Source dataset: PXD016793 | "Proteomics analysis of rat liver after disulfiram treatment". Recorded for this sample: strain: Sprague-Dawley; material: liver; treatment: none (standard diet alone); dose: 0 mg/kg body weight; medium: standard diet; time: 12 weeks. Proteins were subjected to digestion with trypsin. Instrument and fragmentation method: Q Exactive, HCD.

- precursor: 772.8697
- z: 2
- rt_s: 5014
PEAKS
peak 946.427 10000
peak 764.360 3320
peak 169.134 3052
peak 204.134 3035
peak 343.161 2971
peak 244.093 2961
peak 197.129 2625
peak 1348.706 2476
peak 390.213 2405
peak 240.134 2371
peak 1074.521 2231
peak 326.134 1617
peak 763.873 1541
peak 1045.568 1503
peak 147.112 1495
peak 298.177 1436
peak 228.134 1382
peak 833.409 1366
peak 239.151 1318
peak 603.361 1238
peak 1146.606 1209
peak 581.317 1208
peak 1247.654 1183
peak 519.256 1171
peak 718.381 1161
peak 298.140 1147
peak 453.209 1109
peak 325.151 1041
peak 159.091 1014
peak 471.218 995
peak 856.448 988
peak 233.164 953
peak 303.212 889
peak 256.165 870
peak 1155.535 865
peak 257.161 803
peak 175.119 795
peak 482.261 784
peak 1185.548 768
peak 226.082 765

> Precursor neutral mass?
From (m/z − 1.00728) × 2 we get 1543.725 Da.

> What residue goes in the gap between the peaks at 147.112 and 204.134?
The difference is 57.022, which corresponds to glycine (G), residue mass 57.021.

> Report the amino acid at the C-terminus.
K = lysine.

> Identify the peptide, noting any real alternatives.
QDVQKPSQDEWGK
Estimated probability: 99%

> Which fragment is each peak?
946.427	y8
764.360	precursor-NH3++
204.134	y2
343.161	b3
244.093	b2
390.213	y3
1074.521	y9
326.134	b3-NH3
147.112	y1
228.134	internal-VQ
519.256	y4
453.209	b4-H2O
325.151	b3-H2O
159.091	immonium W
471.218	b4
1155.535	b10
257.161	internal-QK
1185.548	y10-NH3
226.082	b2-H2O